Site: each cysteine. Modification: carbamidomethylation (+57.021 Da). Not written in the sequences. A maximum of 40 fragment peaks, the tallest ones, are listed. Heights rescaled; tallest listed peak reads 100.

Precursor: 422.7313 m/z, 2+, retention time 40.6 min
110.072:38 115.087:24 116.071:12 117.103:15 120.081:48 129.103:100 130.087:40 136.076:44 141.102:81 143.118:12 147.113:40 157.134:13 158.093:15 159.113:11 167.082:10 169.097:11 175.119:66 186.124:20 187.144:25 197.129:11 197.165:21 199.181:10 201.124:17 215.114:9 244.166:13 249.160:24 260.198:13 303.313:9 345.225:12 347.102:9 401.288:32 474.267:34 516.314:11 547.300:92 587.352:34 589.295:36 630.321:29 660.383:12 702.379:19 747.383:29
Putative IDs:
1. AALDELGR [confident]
Error: +3.6 ppm | Explained intensity: 19% | Cleavages seen: 5 of 7 | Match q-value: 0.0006 | Protein match: Vimentin-type intermediate filament-associated coiled-coil protein (Vmac, Q8BP01) | Residues whose order the peaks leave open: L6-G7
Fragment ions: 115.09 is a2, 158.09 is y1-NH3, 175.12 is y1, 215.11 is y2-NH3, 345.23 is y3, 474.27 is y4, 589.30 is y5, 702.38 is y6
Probable co-eluting peptide: VCADLIR/2 at m/z 423.73, with 401.29 is y3, 516.31 is y4, 587.35 is y5, 747.38 is y6

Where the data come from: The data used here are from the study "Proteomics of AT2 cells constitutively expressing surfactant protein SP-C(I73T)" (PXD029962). Species sampled: Mus musculus. Sample details: strain: C57BL/6J; material: isolated lung alveolar type 2 cells; genotype: Sftpc I73T knock-in (I73T/CreERT). Digestion was done with trypsin. Instrument used: Q Exactive HF. Fragmentation used: HCD.